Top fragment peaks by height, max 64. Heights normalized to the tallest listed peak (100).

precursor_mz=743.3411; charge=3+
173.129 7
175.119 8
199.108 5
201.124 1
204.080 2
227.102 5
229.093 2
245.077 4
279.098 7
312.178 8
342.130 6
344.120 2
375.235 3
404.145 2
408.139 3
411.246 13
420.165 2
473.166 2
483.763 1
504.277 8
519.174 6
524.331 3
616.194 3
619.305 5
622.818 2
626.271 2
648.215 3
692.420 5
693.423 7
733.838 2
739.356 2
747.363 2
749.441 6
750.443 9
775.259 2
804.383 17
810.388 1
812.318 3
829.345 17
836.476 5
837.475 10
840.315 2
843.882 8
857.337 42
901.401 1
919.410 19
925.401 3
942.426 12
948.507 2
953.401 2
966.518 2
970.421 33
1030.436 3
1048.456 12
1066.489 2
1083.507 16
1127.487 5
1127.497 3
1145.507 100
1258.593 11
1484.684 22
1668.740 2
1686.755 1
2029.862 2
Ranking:
1. C[+57.0215]ASC[+57.0215]HQLILPEDGQDETVR: 0.99
Modifications: carbamidomethylation on C1 and carbamidomethylation on C4 | Calculated monoisotopic mass: 2226.9998 Da | Precursor mass error: +0.8 ppm | Share of listed intensity explained: 70% | Bonds covered: 12 of 18 | From protein: LIM zinc-binding domain-containing protein (NEMVEDRAFT_v1g110149, A7S9J0) | Position in protein: 156-174 | Protein's organism: Nematostella vectensis | Observed mass: 2227.001 Da
Peak labels: {"173.129": "int TV-28", "175.119": "y1", "199.108": "int PE-28", "201.124": "int TV", "204.080": "a2", "227.102": "int PE", "245.077": "int ED", "342.130": "int PED", "375.235": "y3", "420.165": "b7-18(2+)", "504.277": "y4", "616.194": "b5", "619.305": "y5", "747.363": "y6", "804.383": "y7", "829.345": "a7", "840.315": "b7-17", "857.337": "b7", "901.401": "y8-18", "919.410": "y8", "942.426": "a8", "953.401": "b8-17", "970.421": "b8", "1030.436": "y9-18", "1048.456": "y9", "1066.489": "b9-17", "1083.507": "b9", "1127.497": "y10-18", "1145.507": "y10", "1258.593": "y11"}

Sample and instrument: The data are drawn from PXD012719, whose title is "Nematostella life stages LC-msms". The sample analysed here came from Nematostella vectensis. Digestion was done with trypsin. Acquisition was done on Q Exactive. Fragment peaks have been charge-reduced to 1+ wherever their charge could be determined.